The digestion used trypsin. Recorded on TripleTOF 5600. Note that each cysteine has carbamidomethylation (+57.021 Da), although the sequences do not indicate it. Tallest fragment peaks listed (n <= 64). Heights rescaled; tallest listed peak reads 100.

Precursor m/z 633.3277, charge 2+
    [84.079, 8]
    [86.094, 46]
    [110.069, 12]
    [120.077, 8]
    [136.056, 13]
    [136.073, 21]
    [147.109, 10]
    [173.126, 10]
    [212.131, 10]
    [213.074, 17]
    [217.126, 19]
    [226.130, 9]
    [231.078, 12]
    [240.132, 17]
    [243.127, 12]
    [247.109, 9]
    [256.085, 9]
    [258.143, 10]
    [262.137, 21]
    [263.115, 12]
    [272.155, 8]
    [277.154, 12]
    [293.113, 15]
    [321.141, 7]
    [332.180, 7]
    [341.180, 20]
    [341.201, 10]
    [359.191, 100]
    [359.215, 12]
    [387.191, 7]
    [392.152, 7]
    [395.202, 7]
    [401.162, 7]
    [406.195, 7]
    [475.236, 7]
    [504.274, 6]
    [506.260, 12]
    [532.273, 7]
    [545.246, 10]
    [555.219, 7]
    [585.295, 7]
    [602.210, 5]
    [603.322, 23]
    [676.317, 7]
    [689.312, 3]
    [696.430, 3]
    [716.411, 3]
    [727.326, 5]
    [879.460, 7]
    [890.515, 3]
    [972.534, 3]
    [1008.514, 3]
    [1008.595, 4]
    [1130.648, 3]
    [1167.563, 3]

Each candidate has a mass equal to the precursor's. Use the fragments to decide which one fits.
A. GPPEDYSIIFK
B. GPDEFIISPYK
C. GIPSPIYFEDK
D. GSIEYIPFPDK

The answer is D, GSIEYIPFPDK.

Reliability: secure
What each peak is: 86.09 -> imm L/I, 136.07 -> imm Y, 240.13 -> b3-H2O, 258.14 -> b3, 262.14 -> y2, 277.15 -> internal YI, 293.11 -> internal EY, 341.18 -> y3-H2O, 359.19 -> y3, 387.19 -> b4, 406.20 -> internal IEY, 506.26 -> y4, 585.30 -> y5-H2O, 603.32 -> y5, 716.41 -> y6, 879.46 -> y7, 1008.51 -> y8